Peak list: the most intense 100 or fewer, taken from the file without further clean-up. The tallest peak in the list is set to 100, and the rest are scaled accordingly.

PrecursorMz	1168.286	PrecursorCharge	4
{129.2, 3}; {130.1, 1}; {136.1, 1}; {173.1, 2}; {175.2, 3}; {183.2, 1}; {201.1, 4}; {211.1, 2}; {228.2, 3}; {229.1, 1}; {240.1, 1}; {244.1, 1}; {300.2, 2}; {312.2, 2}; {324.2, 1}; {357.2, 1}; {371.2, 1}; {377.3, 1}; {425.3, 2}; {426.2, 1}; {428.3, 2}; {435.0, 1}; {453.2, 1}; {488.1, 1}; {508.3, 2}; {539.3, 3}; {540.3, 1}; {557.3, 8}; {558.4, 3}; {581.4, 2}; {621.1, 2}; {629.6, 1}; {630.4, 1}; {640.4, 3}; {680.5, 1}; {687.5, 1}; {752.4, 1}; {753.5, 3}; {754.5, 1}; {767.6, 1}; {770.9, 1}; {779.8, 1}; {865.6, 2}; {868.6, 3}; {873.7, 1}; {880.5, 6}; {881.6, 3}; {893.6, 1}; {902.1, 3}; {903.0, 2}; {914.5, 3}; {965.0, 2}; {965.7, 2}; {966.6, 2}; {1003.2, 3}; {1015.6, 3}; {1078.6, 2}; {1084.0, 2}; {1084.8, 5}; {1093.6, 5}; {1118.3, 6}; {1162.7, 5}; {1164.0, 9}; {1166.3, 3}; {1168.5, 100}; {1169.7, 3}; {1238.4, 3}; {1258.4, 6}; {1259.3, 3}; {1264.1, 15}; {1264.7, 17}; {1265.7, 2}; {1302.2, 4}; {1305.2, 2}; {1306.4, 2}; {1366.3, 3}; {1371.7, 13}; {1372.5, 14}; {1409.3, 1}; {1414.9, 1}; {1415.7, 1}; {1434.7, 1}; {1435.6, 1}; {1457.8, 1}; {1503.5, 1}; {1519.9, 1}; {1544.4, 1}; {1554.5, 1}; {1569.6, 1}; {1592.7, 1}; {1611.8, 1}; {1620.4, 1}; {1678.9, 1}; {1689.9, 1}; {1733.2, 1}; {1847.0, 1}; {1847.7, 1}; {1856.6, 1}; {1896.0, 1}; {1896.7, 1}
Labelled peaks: 175.2 is y1 +R; 312.2 is y2 +H; 425.3 is y3 +L; 640.4 is y5 +SQ; 753.5 is y6 +L; 377.3 is y6^2+; 868.6 is y7 +D; 435.0 is y7^2+; 1015.6 is y8 +F; 508.3 is y8^2+; 687.5 is y11^2+ +DQD; 902.1 is y16^2+; 966.6 is y17^2+ +E; 1264.1 is y32^3+; 1371.7 is y35^3+ +PLL; 1414.9 is y36^3+ +E; 201.1 is b2 +TV; 300.2 is b3 +V; 428.3 is b4 +K; 557.3 is b5 +E; 767.6 is b7 +PL; 880.5 is b8 +L; 1003.2 is b18^2+; 1084.8 is b19^2+ +Y; 1166.3 is b20^2+ +Y; 1305.2 is b22^2+ +YD; 1415.7 is b37^3+; 183.2 is b2-H2O; 539.3 is b5-H2O; 173.1 is a2; 136.1 is immonium Y; 426.2 is y3 13C; 558.4 is b5 13C; 754.5 is y6 13C; 881.6 is b8 13C
Best hit: TVVKEPLLPPDDDTRDNVYYYDEEGGGEEDQDFDLSQLHR with an M+1 precursor
Estimated confidence: good, 85%
Alternatives: TVVKEPLLPPDDDTRDNVYYYDEEGGGEEDQ(deam)DFDLSQLHR [speculative, 5%]
Deamidation and a 13C precursor both add about 1 Da.
Modifications: none | Elemental formula: C202H298N52O76 | Calculated mass: 4668.1052 Da | Matched intensity: 32% | Taxon: Mus musculus | Order not fixed by the main ion series: T1-V2, P6-L7, P9-V18, Y21-D22, G25-E29, D30-D32, S36-Q37

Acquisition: The sample was taken from Mus musculus. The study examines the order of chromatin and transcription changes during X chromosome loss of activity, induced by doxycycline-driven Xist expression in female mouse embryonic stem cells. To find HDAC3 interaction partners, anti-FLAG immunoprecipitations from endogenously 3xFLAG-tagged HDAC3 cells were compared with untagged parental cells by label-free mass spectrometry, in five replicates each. Enzyme: trypsin. Data were collected with HCD fragmentation on Orbitrap Fusion. Fragment tolerance: 0.5 m/z.